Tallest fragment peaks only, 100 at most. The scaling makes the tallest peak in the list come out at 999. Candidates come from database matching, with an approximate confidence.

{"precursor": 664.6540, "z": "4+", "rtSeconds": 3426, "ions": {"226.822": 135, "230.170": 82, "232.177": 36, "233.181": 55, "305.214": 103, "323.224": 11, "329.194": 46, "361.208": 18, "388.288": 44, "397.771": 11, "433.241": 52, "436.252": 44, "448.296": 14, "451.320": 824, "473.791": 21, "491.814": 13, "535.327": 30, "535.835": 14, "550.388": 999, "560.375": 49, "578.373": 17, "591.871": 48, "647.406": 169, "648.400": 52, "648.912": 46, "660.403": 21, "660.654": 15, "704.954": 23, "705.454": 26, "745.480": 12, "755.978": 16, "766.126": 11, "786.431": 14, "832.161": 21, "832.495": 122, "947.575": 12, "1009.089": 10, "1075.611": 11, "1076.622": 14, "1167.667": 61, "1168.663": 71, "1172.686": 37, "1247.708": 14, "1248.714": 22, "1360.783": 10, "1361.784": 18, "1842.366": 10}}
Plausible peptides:
1) [TMTpro]-GK[TMTpro]TSSIIITAEGQK[TMTpro]PGR: about even
2) [TMTpro]-GK[TMTpro]TSSILITAEGQK[TMTpro]PGR: less likely
These differ only by I and L, which have the same mass.
Observed mass: 2654.587 Da
Fragment matches for the leading candidate: 305.21 tag ion, 329.19 y3, 397.77 b2(2+), 448.30 b3(2+), 473.79 y6(2+), 491.81 b4(2+), 535.33 b5(2+), 591.87 b6(2+), 648.40 b7(2+), 660.40 parent-NH3(4+), 660.65 parent-NH3(4+) isotope, 704.95 b8(2+), 705.45 b8(2+) isotope, 1075.61 y7, 1076.62 y7 isotope, 1247.71 y9, 1248.71 y9 isotope, 1360.78 y10

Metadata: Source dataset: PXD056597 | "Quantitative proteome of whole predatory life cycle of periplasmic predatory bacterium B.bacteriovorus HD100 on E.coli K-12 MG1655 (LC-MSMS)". Material from Bdellovibrio bacteriovorus HD100 was analysed. Cell pellets boiled in SDS/DTT, SP3 cleanup, trypsin digestion, TMTpro 18-plex labelling with pooled reference, high-pH reversed-phase prefractionation into 9 pools, nano-LC C18 DDA on Orbitrap with HCD. Sample conditions: strain: HD100 and K-12 MG1655; material: cell pellet; genotype: wild type; medium: Ca/HEPES buffer. For digestion, trypsin was used. Instrument for these spectra: Orbitrap Fusion Lumos.